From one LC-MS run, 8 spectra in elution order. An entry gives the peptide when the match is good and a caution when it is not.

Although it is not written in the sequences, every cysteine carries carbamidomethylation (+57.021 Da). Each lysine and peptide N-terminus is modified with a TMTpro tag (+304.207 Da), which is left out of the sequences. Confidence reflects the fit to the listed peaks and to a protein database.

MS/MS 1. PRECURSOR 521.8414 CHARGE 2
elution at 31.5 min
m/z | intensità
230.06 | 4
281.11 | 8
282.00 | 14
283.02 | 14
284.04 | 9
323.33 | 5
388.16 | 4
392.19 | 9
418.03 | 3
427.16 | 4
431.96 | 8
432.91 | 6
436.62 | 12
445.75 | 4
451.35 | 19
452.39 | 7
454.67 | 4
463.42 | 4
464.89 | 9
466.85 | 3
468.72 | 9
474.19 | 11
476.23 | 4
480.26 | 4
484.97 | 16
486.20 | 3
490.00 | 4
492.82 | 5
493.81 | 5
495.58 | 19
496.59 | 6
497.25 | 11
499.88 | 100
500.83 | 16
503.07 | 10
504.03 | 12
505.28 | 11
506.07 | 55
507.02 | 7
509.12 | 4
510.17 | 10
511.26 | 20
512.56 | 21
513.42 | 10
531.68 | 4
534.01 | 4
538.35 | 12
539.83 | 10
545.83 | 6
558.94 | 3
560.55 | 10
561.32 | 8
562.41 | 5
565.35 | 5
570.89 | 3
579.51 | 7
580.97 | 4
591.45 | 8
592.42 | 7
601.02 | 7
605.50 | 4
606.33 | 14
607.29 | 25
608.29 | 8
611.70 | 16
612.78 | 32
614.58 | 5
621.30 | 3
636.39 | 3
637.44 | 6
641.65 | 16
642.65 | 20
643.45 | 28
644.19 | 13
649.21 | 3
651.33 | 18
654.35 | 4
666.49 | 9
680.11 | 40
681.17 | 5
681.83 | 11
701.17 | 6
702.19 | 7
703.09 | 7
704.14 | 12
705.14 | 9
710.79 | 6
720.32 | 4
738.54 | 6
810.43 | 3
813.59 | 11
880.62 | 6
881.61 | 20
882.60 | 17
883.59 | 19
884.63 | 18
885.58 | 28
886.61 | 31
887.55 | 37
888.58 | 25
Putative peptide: no reliable match

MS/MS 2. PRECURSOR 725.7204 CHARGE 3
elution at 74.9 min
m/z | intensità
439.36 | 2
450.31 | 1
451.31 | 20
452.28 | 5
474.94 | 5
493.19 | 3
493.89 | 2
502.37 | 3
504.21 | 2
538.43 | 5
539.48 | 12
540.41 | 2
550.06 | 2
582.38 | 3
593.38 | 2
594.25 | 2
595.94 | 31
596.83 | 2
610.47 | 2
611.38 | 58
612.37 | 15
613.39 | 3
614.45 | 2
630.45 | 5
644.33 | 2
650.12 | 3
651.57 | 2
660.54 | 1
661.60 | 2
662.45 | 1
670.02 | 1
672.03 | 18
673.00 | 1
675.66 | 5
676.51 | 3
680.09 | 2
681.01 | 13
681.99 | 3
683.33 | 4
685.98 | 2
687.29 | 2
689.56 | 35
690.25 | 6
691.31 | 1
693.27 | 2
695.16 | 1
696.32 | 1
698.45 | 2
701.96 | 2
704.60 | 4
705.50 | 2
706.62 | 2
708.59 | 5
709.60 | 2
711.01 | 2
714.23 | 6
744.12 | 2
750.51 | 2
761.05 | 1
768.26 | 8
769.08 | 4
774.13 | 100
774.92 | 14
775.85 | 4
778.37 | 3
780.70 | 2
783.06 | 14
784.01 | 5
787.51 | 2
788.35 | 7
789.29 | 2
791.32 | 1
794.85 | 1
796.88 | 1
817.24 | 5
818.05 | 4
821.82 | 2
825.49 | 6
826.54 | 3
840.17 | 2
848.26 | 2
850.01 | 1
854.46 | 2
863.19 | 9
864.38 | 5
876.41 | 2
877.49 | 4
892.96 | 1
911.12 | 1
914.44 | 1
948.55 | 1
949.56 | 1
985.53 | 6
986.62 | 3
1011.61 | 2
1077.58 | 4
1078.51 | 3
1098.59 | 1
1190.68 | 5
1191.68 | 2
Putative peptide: not identified

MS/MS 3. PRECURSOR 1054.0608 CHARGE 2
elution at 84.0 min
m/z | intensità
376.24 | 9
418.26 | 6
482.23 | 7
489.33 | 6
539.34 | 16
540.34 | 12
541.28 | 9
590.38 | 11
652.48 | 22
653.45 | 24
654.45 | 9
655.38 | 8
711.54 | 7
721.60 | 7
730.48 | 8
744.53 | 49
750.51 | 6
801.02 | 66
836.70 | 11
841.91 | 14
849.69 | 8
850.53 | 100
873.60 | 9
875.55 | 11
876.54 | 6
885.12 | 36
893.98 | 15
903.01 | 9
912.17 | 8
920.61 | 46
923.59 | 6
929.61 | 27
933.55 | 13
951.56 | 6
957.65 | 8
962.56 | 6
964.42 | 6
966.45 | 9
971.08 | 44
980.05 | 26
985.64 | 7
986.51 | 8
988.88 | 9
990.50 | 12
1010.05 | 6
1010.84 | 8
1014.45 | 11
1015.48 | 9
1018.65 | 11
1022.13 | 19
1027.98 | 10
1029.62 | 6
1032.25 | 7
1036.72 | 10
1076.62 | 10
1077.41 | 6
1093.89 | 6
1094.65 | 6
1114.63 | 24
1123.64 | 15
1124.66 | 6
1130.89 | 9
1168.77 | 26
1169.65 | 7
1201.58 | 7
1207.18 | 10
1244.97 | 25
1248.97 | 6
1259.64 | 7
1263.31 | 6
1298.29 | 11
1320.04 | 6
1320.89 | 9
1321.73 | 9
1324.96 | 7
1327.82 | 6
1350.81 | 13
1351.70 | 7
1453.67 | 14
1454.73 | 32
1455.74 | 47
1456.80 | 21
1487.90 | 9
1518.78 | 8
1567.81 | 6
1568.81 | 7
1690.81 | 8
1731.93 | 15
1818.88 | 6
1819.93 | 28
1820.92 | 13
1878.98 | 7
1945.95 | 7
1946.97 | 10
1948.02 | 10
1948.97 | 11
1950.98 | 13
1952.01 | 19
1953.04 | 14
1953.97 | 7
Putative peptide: no reliable match

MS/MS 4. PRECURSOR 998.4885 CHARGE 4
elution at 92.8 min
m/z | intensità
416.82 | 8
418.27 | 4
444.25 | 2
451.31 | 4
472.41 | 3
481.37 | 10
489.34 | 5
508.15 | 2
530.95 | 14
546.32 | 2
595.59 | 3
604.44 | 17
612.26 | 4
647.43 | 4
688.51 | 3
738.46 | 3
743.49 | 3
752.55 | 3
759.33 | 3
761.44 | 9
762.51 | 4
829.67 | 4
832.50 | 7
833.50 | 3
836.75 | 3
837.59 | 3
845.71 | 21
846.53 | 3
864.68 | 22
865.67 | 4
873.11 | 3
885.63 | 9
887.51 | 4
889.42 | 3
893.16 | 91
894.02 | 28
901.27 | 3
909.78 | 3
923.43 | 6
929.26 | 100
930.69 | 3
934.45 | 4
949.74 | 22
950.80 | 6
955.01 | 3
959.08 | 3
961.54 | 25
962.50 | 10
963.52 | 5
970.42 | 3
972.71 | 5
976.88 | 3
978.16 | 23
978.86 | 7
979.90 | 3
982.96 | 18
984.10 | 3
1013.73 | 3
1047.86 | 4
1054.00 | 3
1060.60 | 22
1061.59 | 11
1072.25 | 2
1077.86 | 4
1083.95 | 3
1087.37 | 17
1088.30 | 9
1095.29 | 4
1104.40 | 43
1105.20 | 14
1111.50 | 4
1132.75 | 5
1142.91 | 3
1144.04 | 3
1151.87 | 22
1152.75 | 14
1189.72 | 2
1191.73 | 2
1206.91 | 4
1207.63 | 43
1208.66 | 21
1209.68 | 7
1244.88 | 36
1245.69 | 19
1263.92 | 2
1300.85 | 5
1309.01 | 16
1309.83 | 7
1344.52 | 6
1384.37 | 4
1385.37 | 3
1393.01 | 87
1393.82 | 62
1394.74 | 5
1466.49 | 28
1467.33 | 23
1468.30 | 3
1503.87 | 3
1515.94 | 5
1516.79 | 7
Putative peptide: IAGTNAEVM[Oxidation]PAQWEFQIGPCEGISMGDHLWVAR
Match confidence: 99%
Fragment matches:
418.27: b1+
481.37: b7++
489.34: b2+
546.32: b3+
604.44: b9++
647.43: b4+
761.44: b5+
762.51: b5+ 13C
832.50: b6+
833.50: b6+ 13C
845.71: b13++
864.68: y15++
893.16: y16++
929.26: y24+++
949.74: y17++
961.54: b7+
962.50: b7+ 13C
978.16: y25+++
1060.60: b8+
1061.59: b8+ 13C
1087.37: y19++
1104.40: b17++
1151.87: y20++
1207.63: b9+
1208.66: b9+ 13C
1244.88: y21++
1309.01: y22++
1393.01: y24++
1466.49: y25++
1503.87: b12+
1515.94: y26++

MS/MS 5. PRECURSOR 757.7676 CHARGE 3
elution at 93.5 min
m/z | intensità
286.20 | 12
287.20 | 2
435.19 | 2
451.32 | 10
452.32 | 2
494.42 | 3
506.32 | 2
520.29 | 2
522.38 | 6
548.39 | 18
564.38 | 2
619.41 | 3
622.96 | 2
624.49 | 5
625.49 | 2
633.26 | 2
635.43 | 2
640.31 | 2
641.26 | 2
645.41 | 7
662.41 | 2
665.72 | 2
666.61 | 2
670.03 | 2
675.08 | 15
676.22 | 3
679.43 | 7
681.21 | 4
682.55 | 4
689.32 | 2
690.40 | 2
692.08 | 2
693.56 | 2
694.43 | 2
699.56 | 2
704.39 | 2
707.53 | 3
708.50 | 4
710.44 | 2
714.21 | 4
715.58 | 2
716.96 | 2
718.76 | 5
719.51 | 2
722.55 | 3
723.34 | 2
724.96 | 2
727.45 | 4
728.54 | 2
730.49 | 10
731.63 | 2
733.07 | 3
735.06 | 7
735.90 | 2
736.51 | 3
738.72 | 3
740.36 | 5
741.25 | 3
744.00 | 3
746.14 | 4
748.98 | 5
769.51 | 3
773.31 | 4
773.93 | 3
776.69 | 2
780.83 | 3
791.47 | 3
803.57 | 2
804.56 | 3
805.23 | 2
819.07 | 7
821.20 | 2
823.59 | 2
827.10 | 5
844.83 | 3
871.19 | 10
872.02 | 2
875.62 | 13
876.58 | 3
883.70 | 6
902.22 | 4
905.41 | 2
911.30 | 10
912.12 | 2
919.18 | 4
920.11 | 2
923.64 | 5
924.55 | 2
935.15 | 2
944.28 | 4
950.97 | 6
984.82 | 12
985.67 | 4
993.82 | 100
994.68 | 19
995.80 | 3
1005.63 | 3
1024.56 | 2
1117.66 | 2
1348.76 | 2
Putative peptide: none found

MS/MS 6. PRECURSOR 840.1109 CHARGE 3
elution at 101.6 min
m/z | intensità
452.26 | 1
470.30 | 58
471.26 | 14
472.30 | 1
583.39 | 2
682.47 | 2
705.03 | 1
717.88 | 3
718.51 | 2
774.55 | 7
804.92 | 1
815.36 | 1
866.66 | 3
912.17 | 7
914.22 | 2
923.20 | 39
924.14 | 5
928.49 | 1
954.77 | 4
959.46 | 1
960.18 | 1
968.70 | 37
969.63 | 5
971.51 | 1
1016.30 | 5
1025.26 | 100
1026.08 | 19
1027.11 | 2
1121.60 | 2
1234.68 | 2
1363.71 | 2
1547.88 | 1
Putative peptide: DGNASGTTLLEALDCILPPTR
Match confidence: 90%
Fragment matches:
470.30: y4+
471.26: y4+ 13C
583.39: y5+
717.88: b12++
774.55: b13++
912.17: b15++
968.70: b16++
971.51: y8+
1016.30: b17-H2O++
1025.26: b17++
1121.60: b9+
1234.68: b10+
1363.71: b11+
1547.88: b13+

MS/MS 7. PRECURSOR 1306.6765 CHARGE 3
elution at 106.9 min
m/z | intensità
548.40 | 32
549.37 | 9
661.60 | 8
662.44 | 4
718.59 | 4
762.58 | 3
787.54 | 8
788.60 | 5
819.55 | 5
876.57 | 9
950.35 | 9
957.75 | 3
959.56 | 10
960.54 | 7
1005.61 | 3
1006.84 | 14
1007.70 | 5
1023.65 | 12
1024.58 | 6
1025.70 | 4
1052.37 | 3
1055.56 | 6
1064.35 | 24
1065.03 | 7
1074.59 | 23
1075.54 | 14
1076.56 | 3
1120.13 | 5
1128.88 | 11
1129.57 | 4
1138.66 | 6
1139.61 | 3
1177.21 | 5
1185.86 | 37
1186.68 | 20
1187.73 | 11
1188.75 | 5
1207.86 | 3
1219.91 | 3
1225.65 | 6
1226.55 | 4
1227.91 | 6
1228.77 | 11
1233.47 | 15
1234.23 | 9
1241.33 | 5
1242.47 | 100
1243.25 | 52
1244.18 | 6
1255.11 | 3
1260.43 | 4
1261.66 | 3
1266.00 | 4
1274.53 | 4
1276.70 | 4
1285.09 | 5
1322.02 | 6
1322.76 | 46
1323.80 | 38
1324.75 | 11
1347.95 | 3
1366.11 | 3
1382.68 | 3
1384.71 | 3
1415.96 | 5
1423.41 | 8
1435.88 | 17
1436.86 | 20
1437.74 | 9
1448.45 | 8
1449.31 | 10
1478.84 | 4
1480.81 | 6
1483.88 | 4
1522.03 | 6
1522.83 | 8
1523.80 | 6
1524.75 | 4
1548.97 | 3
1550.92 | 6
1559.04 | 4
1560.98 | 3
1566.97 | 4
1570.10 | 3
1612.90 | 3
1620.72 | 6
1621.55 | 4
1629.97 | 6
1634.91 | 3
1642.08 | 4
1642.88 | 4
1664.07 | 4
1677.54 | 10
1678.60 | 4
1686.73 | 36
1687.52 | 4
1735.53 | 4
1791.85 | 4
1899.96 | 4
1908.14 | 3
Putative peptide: VFVHGDDLSGFYQEIDENILPSDFGGTLPK
Match confidence: 99%
Fragment matches:
548.40: y2+
549.37: y2+ 13C
661.60: y3+
662.44: y3+ 13C
762.58: y4+
787.54: b4+
788.60: b4+ 13C
819.55: y5+
876.57: y6+
950.35: b14++
959.56: b6+
960.54: b6+ 13C
1005.61: y7-H2O+
1006.84: b15++
1023.65: y7+
1024.58: y7+ 13C
1064.35: b16++
1074.59: b7+
1075.54: b7+ 13C
1128.88: b17++
1138.66: y8+
1139.61: y8+ 13C
1185.86: b18++
1225.65: y9+
1226.55: y9+ 13C
1233.47: b19-H2O++ or b19-NH3++
1242.47: b19++
1322.76: y10+
1323.80: y10+ 13C
1435.88: y11+
1448.45: b23++
1478.84: b11+
1548.97: y12+
1634.91: y27++

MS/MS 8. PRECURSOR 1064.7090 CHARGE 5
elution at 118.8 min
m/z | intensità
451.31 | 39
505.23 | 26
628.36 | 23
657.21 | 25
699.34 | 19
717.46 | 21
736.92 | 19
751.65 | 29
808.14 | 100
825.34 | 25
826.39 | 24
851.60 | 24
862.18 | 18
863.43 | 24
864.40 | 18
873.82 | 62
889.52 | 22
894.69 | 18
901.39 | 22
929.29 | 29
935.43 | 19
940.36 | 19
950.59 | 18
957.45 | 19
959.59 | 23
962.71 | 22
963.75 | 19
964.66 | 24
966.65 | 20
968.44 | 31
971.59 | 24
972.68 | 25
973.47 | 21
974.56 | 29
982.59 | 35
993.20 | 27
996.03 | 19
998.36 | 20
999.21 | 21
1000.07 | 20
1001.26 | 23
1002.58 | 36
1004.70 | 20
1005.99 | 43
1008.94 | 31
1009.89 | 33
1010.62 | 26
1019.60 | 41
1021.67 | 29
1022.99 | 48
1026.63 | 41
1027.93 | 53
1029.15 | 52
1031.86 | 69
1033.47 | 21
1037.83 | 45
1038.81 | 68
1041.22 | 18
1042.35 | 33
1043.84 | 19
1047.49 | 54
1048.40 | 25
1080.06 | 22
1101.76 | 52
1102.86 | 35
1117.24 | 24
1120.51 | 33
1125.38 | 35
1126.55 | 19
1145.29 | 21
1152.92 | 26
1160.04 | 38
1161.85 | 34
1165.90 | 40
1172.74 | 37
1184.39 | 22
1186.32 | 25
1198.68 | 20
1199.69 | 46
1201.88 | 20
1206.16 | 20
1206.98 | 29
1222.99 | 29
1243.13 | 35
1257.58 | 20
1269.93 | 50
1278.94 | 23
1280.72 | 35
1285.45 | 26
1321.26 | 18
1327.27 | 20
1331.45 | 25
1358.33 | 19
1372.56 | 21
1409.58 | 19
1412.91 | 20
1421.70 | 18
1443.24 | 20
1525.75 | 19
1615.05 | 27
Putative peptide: no confident match

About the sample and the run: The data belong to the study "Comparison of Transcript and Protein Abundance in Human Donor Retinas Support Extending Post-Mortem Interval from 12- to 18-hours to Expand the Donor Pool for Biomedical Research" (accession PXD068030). Source organism: Homo sapiens. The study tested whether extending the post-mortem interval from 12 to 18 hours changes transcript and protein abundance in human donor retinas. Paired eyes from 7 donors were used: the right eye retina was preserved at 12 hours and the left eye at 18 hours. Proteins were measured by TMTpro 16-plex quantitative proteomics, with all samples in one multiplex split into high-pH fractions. Sample details: material: retina (macular punch inferior to fovea); mixed in multiplex: post-mortem interval 12 h and 18 h, 7 donors; fraction: high pH fraction 29% acetonitrile. Cleavage enzyme: trypsin. For these measurements the instrument was Orbitrap Eclipse and fragmentation was done by CID. Fragments were measured at unit resolution, so match them within 0.5 m/z.